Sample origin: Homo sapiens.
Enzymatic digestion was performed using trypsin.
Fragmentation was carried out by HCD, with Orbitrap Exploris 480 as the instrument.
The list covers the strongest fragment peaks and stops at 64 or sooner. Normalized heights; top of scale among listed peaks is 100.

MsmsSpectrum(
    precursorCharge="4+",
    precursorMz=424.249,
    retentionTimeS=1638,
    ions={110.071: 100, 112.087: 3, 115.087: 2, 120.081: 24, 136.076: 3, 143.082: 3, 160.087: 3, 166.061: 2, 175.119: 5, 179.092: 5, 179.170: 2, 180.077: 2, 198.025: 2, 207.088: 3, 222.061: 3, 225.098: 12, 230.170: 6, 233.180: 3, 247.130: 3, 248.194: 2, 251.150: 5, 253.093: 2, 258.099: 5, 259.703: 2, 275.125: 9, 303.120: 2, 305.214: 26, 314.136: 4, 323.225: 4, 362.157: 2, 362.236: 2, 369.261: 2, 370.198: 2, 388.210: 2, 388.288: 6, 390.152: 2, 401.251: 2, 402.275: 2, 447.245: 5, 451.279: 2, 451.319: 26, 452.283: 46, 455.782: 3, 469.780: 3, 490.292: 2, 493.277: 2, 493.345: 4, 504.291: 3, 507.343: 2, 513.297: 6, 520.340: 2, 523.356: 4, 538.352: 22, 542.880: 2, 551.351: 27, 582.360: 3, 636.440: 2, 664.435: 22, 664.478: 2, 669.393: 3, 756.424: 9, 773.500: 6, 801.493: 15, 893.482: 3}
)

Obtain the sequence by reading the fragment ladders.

A neutral mass of 1692.967 Da follows from the precursor at m/z 424.249 with charge 4+.

y fragments, read from the C-terminus, starting with one water and one proton (19.018):
y1 451.319: +432.301 = K(+304.21)
y2 538.352: +87.033 = S
y3 669.393: +131.041 = M
y4 756.424: +87.031 = S
y5 893.482: +137.058 = H
What remains between the final y ion and the whole peptide (MH+)? 800.49 = a gap, not read here

b series, N-terminal residue first, counted from a proton (1.007):
b1 452.283: +451.276 = F with the terminal +304.21
b2 551.351: +99.068 = V
b3 664.435: +113.084 = L/I
b4 801.493: +137.058 = H

Answer: the peptide is (tmtpro)-FVIHHSMSK(tmtpro), with calculated mass 1692.963 Da. Caveat: nothing in these steps tells L from I.

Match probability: 0.99
Ion assignments: [(110.071, "imm H"), (120.081, "imm F"), (207.088, "internal HS-18"), (225.098, "internal HS"), (247.130, "internal HH-28"), (251.150, "internal IH"), (275.125, "internal HH"), (305.214, "intact tag"), (362.157, "internal HHS"), (370.198, "y4-17^2"), (388.210, "internal IHH"), (401.251, "b4^2"), (447.245, "y5^2"), (451.319, "y1"), (452.283, "b1"), (469.780, "b5^2"), (504.291, "b6-18^2"), (513.297, "b6^2"), (520.340, "y2-18"), (523.356, "a2"), (538.352, "y2"), (551.351, "b2"), (636.440, "a3"), (664.435, "b3"), (669.393, "y3"), (756.424, "y4"), (773.500, "a4"), (801.493, "b4"), (893.482, "y5")]